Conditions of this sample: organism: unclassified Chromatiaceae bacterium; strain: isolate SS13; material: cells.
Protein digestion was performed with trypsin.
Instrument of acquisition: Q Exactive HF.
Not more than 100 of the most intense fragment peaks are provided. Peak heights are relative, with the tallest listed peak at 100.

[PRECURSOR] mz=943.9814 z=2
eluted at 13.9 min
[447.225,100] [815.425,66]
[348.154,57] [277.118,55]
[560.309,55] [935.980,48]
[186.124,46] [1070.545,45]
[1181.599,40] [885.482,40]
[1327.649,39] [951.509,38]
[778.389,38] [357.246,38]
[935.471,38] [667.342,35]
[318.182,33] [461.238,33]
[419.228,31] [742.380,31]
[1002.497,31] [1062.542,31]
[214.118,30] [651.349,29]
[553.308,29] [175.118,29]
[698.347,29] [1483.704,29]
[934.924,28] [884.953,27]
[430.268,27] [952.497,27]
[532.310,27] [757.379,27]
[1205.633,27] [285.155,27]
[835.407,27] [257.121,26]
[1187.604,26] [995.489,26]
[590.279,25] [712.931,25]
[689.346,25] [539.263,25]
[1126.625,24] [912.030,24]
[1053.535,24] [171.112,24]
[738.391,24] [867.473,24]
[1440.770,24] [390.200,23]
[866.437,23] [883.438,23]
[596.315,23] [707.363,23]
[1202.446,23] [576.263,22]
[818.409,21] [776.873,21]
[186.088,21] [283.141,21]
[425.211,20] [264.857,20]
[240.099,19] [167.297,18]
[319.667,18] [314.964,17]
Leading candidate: VAFEIEQGQKGPQAANVT
How sure: 0.99
Precursor error: -2.7 ppm
Matched intensity: 45%
Cleavages seen: 10 of 17
Measured neutral mass: 1885.948 Da
Cleavage: one end was not made by the enzyme
Fragment assignments:
* 171.112 = b2
* 283.141 = internal-GPQ
* 285.155 = internal-ANV
* 318.182 = b3
* 348.154 = internal-AFE
* 390.200 = internal-FEI
* 419.228 = a4
* 447.225 = b4
* 461.238 = internal-AFEI
* 532.310 = a5
* 560.309 = b5
* 689.346 = b6
* 698.347 = b13-NH3++
* 742.380 = b14++
* 757.379 = y8
* 776.873 = y15-NH3++
* 867.473 = y9-H2O
* 885.482 = y9
* 935.471 = precursor-NH3++
* 935.980 = precursor-NH3++ isotope
* 1002.497 = b9
* 1053.535 = y11-NH3
* 1070.545 = y11
* 1181.599 = y12-NH3
* 1187.604 = b11
* 1327.649 = y13
* 1440.770 = y14